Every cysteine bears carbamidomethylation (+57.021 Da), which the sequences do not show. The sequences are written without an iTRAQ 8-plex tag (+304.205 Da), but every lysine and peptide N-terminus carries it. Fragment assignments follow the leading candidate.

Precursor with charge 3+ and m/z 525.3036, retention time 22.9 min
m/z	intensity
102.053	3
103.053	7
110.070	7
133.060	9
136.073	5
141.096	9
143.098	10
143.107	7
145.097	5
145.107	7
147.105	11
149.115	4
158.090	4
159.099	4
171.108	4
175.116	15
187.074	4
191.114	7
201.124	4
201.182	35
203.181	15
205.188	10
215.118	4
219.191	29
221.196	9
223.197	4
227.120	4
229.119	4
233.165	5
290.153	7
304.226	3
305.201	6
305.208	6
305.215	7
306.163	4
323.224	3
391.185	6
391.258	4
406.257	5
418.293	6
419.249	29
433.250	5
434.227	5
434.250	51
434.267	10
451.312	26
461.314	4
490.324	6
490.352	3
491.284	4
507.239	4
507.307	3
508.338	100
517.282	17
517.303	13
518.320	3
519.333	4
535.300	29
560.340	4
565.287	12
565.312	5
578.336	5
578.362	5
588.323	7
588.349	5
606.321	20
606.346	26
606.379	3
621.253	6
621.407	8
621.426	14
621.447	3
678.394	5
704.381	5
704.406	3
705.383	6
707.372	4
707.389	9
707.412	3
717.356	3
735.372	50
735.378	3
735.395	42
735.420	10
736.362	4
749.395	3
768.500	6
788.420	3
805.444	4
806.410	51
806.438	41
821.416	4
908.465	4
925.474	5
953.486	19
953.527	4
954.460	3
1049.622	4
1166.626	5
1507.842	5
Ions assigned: 451.312: y1+, 508.338: y2+, 621.426: y3+, 768.500: y4+, 434.250: b1+, 535.300: b2+, 606.346: b3+, 735.378: b4+, 806.410: b5+, 953.486: b6+, 490.324: y2-H2O+, 517.282: b2-H2O+, 588.323: b3-H2O+, 788.420: b5-H2O+, 406.257: a1+, 507.307: a2+, 578.336: a3+, 707.389: a4+, 305.208: whole tag
Rank 1: ETAEAFLGK
Confidence: almost certain
Modified residues: only the fixed ones; Calculated mass: 1572.8973 Da; Mass error: -5.3 ppm; Intensity explained: 37%; Bond coverage: 8 of 8; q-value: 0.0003; Order not fixed by the main ion series: none

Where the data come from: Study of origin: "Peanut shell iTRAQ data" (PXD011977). The sample is from Arachis hypogaea. Sample details: run type: fraction series; material: shell; extract: high-pH reversed-phase peptide fraction; itraq channels: mixed treatment conditions. Digestion of the proteins employed trypsin. Acquired on TripleTOF 5600.